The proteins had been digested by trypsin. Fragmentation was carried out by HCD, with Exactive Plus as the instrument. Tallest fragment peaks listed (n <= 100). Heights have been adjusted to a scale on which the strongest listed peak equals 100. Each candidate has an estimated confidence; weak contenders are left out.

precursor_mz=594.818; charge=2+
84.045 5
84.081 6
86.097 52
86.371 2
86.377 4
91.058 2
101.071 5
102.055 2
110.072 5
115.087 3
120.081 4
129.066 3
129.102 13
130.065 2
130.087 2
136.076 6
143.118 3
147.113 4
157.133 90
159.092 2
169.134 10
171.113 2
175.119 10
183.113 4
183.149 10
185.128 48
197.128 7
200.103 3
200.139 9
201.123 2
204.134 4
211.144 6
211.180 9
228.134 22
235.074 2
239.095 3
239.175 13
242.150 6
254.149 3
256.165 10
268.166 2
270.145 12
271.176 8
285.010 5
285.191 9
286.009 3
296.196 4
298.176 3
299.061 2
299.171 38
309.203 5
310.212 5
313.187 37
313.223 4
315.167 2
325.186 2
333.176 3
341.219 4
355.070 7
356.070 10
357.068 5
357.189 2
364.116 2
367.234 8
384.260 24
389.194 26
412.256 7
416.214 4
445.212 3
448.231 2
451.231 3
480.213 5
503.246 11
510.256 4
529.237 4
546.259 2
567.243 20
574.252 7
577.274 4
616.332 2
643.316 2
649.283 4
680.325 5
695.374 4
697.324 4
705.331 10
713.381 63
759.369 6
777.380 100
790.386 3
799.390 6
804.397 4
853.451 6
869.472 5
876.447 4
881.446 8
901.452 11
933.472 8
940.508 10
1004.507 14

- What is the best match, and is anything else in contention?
  AIAGVPISM(+15.99)EGK - 0.99

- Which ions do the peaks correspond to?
  y7 777.380; a2 157.133; y7-CH4SO 713.381; Imm-L/I 86.097; b2 185.128; b4 313.187; y7++ 389.194; a5 384.260; internal-AGV 228.134; y5 567.243; y10 1004.507; y1-H2O 129.102; y5-CH4SO 503.246; y10-CH4SO 940.508; b3 256.165; internal-VP-CO 169.134; internal-PI-CO 183.149; a4 285.191; y9 933.472; internal-GVPI 367.234; internal-VP 197.128; internal-PISM(+15.99)E 574.252; b5 412.256; Imm-K-NH3 84.081; internal-PI 211.144; internal-IAG 242.150; y7-H2O 759.369; y9-CH4SO 869.472; internal-VPI 310.212; internal-AG-CO 101.071; y6 680.325; y4 480.213; Imm-E-H2O 84.045; internal-IS-H2O 183.113; y2 204.134; internal-IAGV 341.219; y4-CH4SO 416.214; y8 876.447; y1 147.113; internal-AG 129.066; internal-PIS 298.176; y3 333.176; internal-PISM(+15.99) 445.212; internal-GVP 254.149; y6-CH4SO 616.332; internal-AGVP 325.186; internal-SM(+15.99) 235.074; y1-NH3 130.087; internal-IS 201.123; y3-H2O 315.167; Imm-E 102.055; internal-SM(+15.99)E 364.116

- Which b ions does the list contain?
  b2, b3, b4 and b5.

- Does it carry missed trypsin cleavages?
  No.